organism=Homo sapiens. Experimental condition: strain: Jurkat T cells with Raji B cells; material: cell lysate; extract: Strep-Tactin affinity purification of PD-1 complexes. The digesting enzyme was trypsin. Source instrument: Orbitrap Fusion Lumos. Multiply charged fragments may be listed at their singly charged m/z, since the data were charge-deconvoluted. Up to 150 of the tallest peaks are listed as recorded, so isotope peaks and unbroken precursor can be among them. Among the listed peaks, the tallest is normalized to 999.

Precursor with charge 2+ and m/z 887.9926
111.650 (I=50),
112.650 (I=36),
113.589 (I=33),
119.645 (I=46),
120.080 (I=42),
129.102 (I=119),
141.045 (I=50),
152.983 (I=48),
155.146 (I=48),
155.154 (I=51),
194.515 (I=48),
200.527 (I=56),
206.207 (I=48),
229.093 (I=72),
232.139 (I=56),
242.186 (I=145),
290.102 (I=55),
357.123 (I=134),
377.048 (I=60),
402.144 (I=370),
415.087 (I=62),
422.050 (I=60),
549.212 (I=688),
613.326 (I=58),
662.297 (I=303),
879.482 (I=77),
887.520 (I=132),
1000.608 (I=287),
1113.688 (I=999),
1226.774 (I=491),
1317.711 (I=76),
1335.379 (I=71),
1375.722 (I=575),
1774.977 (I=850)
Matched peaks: 1000.608 y8, 1113.688 y9 +L, 1226.774 y10 +I, 402.144 b3 +[+42.0106]-MNN, 549.212 b4 +F, 662.297 b5 +I, 129.102 y1-H2O, 879.482 precursor-NH3^2, 1774.977 precursor, 229.093 int. NN, 242.186 int. IK, 120.080 F immonium
First choice: [+42.0106]-MNNFILLEEQLIKK, probable
Modifications: acetylation on the N-terminus; Formula: C81H135N19O23S; Precursor error: +0.4 ppm; Explained intensity: 71%; Backbone bonds with an ion: 4 of 13; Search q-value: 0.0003; From protein: Tyrosine-protein kinase ITK/TSK (ITK, Q08881); Taxon: Homo sapiens; Precursor neutral mass: 1773.971 Da